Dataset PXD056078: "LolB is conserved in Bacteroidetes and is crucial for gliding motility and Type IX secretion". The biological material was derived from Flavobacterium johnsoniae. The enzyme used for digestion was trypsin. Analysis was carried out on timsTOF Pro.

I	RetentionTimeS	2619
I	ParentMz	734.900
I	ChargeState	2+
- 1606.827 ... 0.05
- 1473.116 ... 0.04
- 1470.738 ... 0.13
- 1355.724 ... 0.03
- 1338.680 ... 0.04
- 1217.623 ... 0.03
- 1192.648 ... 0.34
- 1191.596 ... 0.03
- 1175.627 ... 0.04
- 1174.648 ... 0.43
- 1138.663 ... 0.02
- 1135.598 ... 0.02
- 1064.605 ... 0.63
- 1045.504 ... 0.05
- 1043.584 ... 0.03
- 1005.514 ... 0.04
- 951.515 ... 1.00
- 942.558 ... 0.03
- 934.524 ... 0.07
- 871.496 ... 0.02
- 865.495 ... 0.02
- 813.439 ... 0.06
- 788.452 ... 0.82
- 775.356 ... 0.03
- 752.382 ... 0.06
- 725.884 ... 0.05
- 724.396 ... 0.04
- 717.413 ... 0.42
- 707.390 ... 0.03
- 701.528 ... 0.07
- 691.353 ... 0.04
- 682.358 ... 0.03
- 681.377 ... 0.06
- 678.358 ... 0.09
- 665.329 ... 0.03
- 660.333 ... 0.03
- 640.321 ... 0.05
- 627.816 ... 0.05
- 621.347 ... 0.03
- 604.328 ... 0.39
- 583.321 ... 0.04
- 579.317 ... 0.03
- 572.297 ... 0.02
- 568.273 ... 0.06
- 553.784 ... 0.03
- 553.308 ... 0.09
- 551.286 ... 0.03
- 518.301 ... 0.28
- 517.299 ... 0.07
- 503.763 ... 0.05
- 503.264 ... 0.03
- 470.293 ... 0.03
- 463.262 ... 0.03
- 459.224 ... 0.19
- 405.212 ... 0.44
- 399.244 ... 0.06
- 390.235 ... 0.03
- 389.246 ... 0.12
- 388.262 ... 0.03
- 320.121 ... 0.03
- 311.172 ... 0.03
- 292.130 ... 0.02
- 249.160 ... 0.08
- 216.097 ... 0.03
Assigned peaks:
- y8, 951.515
- y7, 788.452
- y9, 1064.605
- b3, 405.212
- y10-H2O, 1174.648
- y6, 717.413
- y5, 604.328
- y10, 1192.648
- b4, 518.301
- y3, 389.246
- y11++, 678.358
- a2, 249.160
- y4, 517.299
- internal YQLY, 568.273
- y11-NH3, 1338.680
- b10-H2O, 1175.627
- internal SQ, 216.097
- y11, 1355.724
- b7, 865.495
- internal YQ, 292.130
First choice: LYQLYALSQIEK (90%)
Chemical formula: C69H109N15O20 | Intensity explained: 73% | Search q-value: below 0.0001 | Order not shown by the fragments: I10-K12